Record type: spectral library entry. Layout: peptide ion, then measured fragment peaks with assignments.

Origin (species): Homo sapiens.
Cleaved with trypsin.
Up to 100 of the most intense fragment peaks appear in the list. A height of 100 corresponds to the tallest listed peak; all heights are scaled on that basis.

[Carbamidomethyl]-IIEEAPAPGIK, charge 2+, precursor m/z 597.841
Mz: 125.159; ab: 3
Mz: 211.179; ab: 7
Mz: 231.096; ab: 2
Mz: 235.106; ab: 2
Mz: 236.069; ab: 3
Mz: 239.135; ab: 3
Mz: 239.171; ab: 6
Mz: 256.164; ab: 3
Mz: 256.200; ab: 40; assignment: a(2)
Mz: 258.200; ab: 3
Mz: 260.135; ab: 3
Mz: 284.157; ab: 7
Mz: 284.193; ab: 8; assignment: b(2)
Mz: 286.175; ab: 5
Mz: 306.143; ab: 4
Mz: 311.198; ab: 3
Mz: 312.117; ab: 3; assignment: internal EEA-H2O
Mz: 312.424; ab: 3
Mz: 321.104; ab: 3
Mz: 323.171; ab: 2; assignment: internal PAPG
Mz: 323.366; ab: 3
Mz: 330.130; ab: 3; assignment: internal EEA
Mz: 343.229; ab: 2
Mz: 356.139; ab: 3
Mz: 369.215; ab: 3
Mz: 389.282; ab: 6
Mz: 413.233; ab: 13; assignment: b(3)
Mz: 414.272; ab: 81; assignment: y(4)
Mz: 415.265; ab: 4
Mz: 415.281; ab: 9
Mz: 435.845; ab: 2
Mz: 436.244; ab: 2
Mz: 437.256; ab: 3
Mz: 440.203; ab: 3
Mz: 450.271; ab: 3
Mz: 454.260; ab: 4
Mz: 462.849; ab: 3
Mz: 470.150; ab: 3
Mz: 474.260; ab: 3
Mz: 483.203; ab: 3
Mz: 486.245; ab: 3
Mz: 491.280; ab: 3
Mz: 494.278; ab: 3
Mz: 497.260; ab: 5
Mz: 503.176; ab: 3
Mz: 505.230; ab: 3
Mz: 505.819; ab: 4
Mz: 542.283; ab: 19; assignment: b(4)
Mz: 544.281; ab: 2
Mz: 545.780; ab: 6
Mz: 545.809; ab: 4
Mz: 546.240; ab: 3
Mz: 547.295; ab: 4
Mz: 556.850; ab: 3
Mz: 562.560; ab: 3
Mz: 564.293; ab: 4
Mz: 567.829; ab: 3
Mz: 582.359; ab: 53; assignment: y(6)
Mz: 583.302; ab: 3
Mz: 591.372; ab: 2
Mz: 630.524; ab: 3
Mz: 635.294; ab: 3
Mz: 643.378; ab: 3
Mz: 653.397; ab: 30; assignment: y(7)
Mz: 680.360; ab: 3
Mz: 691.349; ab: 4
Mz: 720.365; ab: 2
Mz: 737.375; ab: 7
Mz: 741.869; ab: 3
Mz: 759.323; ab: 3
Mz: 764.428; ab: 6; assignment: y(8)-H2O
Mz: 765.377; ab: 12
Mz: 782.441; ab: 24; assignment: y(8)
Mz: 783.432; ab: 7
Mz: 784.416; ab: 5
Mz: 799.830; ab: 2
Mz: 848.395; ab: 4
Mz: 858.390; ab: 3
Mz: 878.463; ab: 4; assignment: b(8)
Mz: 893.462; ab: 3
Mz: 893.478; ab: 8; assignment: y(9)-H2O
Mz: 898.514; ab: 3
Mz: 911.482; ab: 100; assignment: y(9)
Mz: 911.516; ab: 3
Mz: 914.414; ab: 3
Mz: 921.454; ab: 2
Mz: 921.507; ab: 2
Mz: 945.536; ab: 9
Mz: 947.487; ab: 3
Mz: 948.536; ab: 3
Mz: 962.461; ab: 4
Mz: 968.444; ab: 6
Mz: 968.510; ab: 3
Mz: 1024.566; ab: 25; assignment: y(10)
Mz: 1026.594; ab: 4
Mz: 1033.500; ab: 3
Mz: 1035.549; ab: 3
Mz: 1037.560; ab: 2
Mz: 1045.502; ab: 3
Mz: 1084.588; ab: 3
P(correct): 90%